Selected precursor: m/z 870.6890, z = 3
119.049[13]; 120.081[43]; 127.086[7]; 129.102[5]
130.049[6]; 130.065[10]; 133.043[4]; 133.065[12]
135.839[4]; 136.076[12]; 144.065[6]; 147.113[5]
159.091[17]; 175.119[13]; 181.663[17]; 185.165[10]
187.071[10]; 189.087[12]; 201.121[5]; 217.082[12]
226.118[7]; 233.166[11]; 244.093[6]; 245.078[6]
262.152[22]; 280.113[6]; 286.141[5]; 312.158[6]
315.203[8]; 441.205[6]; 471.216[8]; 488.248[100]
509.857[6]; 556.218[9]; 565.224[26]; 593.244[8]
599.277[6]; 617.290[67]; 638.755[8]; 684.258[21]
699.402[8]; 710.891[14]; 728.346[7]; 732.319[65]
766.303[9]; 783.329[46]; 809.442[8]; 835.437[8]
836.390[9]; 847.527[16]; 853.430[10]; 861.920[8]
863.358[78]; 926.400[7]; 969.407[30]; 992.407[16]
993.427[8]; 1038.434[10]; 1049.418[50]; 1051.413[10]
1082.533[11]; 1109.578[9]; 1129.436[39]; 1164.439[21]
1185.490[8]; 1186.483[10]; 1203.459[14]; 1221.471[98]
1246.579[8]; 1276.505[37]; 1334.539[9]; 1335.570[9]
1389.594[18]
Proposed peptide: DTSDQHVWC[Carbamidomethyl]FLGDGEMDEPESR
Reliability: 99%
Matched intensity: 73%
Bonds covered: 16 of 21
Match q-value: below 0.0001
Source protein: Pyruvate dehydrogenase E1 component (aceE, P9WIS9)
Residues: 248-269
Protein's organism: Mycobacterium tuberculosis
Precursor neutral mass: 2609.045 Da
Fragment matches: F immonium (120.081); C(cam) immonium (133.043); W immonium (159.091); y1 (175.119); internal GE (187.071); a2 (189.087); b2 (217.082); internal DQ (244.093); internal DE (245.078); y2 (262.152); internal LGD (286.141); y4-NH3 (471.216); y4 (488.248); b9-H2O^2 (556.218); b9^2 (565.224); y5-H2O (599.277); y5 (617.290); b10^2 (638.755); b6 (684.258); y6 (732.319); b7-NH3 (766.303); b7 (783.329); y7 (863.358); b8 (969.407); y8 (992.407); y9 (1049.418); b9 (1129.436); y10 (1164.439); y11-H2O (1203.459); y11 (1221.471); b10 (1276.505); y12 (1334.539); b11 (1389.594)

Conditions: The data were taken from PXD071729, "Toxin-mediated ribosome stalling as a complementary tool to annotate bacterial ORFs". The material is from Mycobacterium tuberculosis H37Rv. Enzyme: trypsin. The spectra were recorded on Orbitrap Eclipse.